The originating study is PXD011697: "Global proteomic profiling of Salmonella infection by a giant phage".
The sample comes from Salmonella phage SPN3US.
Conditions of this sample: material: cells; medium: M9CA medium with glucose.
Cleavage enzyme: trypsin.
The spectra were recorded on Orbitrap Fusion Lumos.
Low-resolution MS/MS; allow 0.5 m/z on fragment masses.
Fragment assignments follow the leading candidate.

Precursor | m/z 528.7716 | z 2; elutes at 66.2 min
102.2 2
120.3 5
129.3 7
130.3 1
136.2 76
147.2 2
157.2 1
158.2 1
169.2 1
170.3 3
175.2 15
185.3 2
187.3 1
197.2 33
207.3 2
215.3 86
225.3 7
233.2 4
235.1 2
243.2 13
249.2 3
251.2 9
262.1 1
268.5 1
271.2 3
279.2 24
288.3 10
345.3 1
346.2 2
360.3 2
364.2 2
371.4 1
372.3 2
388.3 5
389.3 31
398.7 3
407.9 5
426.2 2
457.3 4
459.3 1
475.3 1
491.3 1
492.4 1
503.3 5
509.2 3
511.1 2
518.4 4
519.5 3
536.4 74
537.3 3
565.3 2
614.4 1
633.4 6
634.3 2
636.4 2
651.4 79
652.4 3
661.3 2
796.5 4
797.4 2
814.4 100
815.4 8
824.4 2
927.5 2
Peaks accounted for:
- y6, 814.4
- a2, 215.3
- y5, 651.4
- Y immonium, 136.2
- y4, 536.4
- y3, 389.3
- y1, 175.2
- b2, 243.2
- y2, 288.3
- y6 13C, 815.4
- b2-H2O, 225.3
- y5-H2O, 633.4
- y6^2, 407.9
- b4-H2O, 503.3
- b3-H2O, 388.3
- F immonium, 120.3
- y6-H2O, 796.5
- y4-H2O, 518.4
- y5 13C, 652.4
- y2-NH3, 271.2
- y4 13C, 537.3
- y3-NH3, 372.3
- a1, 102.2
- y7, 927.5
What it could be:
  EIYDFTIR [0.99]
Modified residues: none
Chemical formula: C49H73N11O15
Theoretical neutral mass: 1055.5288 Da
Mass error: -0.1 ppm
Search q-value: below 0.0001
Protein: DNA-directed RNA polymerase (SPN3US_0034, G5DEC7)
Taxon: Salmonella phage
Observed mass: 1055.529 Da
Order taken from the database: none